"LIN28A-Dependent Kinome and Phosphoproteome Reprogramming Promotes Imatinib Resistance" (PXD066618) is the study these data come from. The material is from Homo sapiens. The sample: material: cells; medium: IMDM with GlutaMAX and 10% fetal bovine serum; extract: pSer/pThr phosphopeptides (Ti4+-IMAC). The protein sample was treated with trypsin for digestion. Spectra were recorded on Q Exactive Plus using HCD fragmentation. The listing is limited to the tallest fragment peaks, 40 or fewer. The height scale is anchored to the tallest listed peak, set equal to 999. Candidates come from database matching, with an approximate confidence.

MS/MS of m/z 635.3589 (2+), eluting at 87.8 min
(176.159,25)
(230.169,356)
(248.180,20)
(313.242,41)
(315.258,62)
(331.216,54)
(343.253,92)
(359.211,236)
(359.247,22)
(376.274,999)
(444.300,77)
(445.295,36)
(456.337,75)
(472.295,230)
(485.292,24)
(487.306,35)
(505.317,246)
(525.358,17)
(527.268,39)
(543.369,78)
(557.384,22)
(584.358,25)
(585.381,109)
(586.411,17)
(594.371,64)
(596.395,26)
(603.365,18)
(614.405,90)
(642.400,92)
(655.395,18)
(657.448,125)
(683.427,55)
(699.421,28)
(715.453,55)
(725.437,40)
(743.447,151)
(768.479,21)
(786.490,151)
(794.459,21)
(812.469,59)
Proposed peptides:
#1 (+229.16)-ELIGTC(+47.98)K(+229.16), probability 85%
#2 (+229.16)-EILGTC(+47.98)K(+229.16), probability 5%
The I/L forms fit the peaks equally well.
Calculated mass: 1268.7052 Da
Mass error: -1.5 ppm
Intensity explained: 65%
Backbone bonds with an ion: 6 of 6
Measured neutral mass: 1268.703 Da
Residues the ladder does not order: none
Annotated peaks, taking the likeliest candidate: 376.274 -> y1; 527.268 -> y2; 359.211 -> b1; 472.295 -> b2; 585.381 -> b3; 642.400 -> b4; 743.447 -> b5; 359.247 -> y1-NH3; 725.437 -> b5-H2O; 331.216 -> a1; 444.300 -> a2; 557.384 -> a3; 614.405 -> a4; 715.453 -> a5; 230.169 -> whole tag